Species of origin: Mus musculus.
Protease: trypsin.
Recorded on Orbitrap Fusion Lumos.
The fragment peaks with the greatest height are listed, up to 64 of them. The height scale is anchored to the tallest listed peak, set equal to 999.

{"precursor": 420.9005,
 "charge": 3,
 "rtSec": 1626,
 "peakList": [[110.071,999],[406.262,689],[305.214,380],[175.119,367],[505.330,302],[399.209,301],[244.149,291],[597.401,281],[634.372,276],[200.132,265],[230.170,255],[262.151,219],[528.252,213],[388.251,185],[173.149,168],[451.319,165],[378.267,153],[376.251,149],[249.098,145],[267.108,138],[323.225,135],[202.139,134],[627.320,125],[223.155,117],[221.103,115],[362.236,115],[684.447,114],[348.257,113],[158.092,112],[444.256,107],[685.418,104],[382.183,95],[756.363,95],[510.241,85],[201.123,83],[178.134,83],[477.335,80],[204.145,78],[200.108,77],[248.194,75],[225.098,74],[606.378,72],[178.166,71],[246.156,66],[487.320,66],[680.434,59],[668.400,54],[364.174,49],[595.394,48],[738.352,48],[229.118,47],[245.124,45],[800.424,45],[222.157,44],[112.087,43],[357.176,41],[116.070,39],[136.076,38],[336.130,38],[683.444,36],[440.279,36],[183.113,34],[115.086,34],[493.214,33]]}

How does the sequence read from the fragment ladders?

With a charge of 3+, the precursor at m/z 420.9005 amounts to 1259.680 Da as a neutral molecule.

From a start of water plus a proton (19.018), the y ions read from the C-terminal end:
y1 175.119: +156.101 = R
y2 262.151: +87.032 = S
y3 399.209: +137.058 = H
y4 528.252: +129.043 = E
y5 627.320: +99.068 = V
y6 756.363: +129.043 = E
From the end of the y ladder to the whole peptide (MH+): 504.32 = a mass that would fit L/I + S, or T + V, after taking off the terminal +304.21

In the b series, reading runs from the N-terminus and begins at a proton (1.007):
b1 406.262: +405.255 = T with the terminal +304.21
b2 505.330: +99.068 = V
b3 634.372: +129.042 = E

The peptide [TMTpro]-TVEVEHSR is the match, with a theoretical mass of 1259.679 Da.

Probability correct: 0.99
Fragment ions: 110.07 [Imm-H], 112.09 [Imm-R-NH3], 158.09 [y1-NH3], 175.12 [y1], 200.11 [y3^2], 201.12 [int(VE-CO)], 225.10 [int(HS)], 229.12 [int(VE)], 245.12 [y2-NH3], 249.10 [int(EH-H2O)], 262.15 [y2], 267.11 [int(EH)], 305.21 [whole tag], 378.27 [a1], 382.18 [y3-NH3], 399.21 [y3], 406.26 [b1], 477.34 [a2], 487.32 [b2-H2O], 505.33 [b2], 510.24 [y4-H2O], 528.25 [y4], 606.38 [a3], 627.32 [y5], 634.37 [b3], 738.35 [y6-H2O], 756.36 [y6]